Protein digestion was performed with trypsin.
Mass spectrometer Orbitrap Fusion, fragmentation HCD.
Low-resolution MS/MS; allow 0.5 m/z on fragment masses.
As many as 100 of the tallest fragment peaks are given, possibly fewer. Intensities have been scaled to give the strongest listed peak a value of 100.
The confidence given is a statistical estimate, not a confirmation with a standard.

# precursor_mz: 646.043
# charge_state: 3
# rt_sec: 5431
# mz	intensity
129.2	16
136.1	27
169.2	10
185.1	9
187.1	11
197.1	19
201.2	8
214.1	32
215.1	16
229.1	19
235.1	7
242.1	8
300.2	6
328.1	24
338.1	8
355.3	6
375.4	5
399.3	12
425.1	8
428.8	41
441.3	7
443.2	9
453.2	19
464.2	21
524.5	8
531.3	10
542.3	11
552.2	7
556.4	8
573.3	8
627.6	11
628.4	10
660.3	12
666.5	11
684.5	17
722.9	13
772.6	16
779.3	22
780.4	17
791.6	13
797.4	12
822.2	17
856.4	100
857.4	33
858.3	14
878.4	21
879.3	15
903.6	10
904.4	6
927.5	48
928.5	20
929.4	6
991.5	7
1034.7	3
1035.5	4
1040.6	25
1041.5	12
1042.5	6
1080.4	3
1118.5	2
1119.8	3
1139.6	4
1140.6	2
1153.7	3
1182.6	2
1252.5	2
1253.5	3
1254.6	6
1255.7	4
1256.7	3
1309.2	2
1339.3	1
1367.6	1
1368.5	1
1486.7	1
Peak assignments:
- 531.3: y4
- 660.3: y5 +E
- 856.4: y7 +PV
- 428.8: y7^2+
- 927.5: y8 +A
- 464.2: y8^2+
- 1040.6: y9 +I
- 1139.6: y10 +V
- 1254.6: y11 +D
- 1367.6: y12 +L
- 684.5: y12^2+
- 791.6: y14^2+ +DV
- 242.1: b2 +QI
- 355.3: b3 +L
- 797.4: b7
- 399.3: b7^2+
- 1080.4: b10 +VIA
- 129.2: y1-H2O
- 338.1: b3-NH3
- 453.2: b4-NH3
- 552.2: b5-NH3
- 779.3: b7-H2O
- 991.5: b9-H2O
- 822.2: b15-H2O^2+
- 214.1: a2
- 857.4: y7 M+1
- 928.5: y8 M+1
- 1041.5: y9 M+1
- 1140.6: y10 M+1
- 1255.7: y11 M+1
- 1368.5: y12 M+1
Candidate peptides:
1) QILDVLDVIAPVEVREK (uncertain, 50%)
2) QILDVIDVIAPVEVREK (uncertain, 50%)
Neutral mass: 1935.107 Da